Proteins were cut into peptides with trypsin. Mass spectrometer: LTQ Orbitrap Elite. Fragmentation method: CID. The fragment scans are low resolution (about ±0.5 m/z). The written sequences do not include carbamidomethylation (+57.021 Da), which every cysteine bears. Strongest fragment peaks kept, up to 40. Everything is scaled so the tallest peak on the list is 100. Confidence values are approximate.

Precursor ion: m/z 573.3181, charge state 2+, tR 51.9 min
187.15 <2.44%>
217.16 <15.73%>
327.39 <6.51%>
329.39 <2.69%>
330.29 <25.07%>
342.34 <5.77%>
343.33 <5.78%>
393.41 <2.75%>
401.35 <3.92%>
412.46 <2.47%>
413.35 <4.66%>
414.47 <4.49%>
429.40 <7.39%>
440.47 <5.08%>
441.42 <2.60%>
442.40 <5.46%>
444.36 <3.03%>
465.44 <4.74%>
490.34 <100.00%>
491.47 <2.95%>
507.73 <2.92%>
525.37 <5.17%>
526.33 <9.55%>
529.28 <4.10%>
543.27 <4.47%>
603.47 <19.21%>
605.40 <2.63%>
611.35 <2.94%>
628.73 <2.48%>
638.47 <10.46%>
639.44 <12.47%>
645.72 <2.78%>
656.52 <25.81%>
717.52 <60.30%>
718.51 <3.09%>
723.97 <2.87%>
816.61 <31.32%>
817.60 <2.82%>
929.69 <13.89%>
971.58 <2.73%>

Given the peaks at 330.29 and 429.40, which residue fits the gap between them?
The match is valine (V): gap 99.11, residue mass 99.07.

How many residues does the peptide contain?
Length: 10 residues.

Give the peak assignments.
217.16 b(2); 330.29 b(3); 393.41 y(3); 401.35 a(4); 429.40 b(4); 465.44 y(8)++; 490.34 y(4); 491.47 y(4) isotope; 525.37 b(5)-H2O; 526.33 b(5)-NH3; 543.27 b(5); 603.47 y(5); 638.47 b(6)-H2O; 639.44 b(6)-NH3; 656.52 b(6); 717.52 y(6); 718.51 y(6) isotope; 816.61 y(7); 817.60 y(7) isotope; 929.69 y(8); 971.58 b(9)

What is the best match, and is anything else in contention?
SEIVNIPFAR [99%]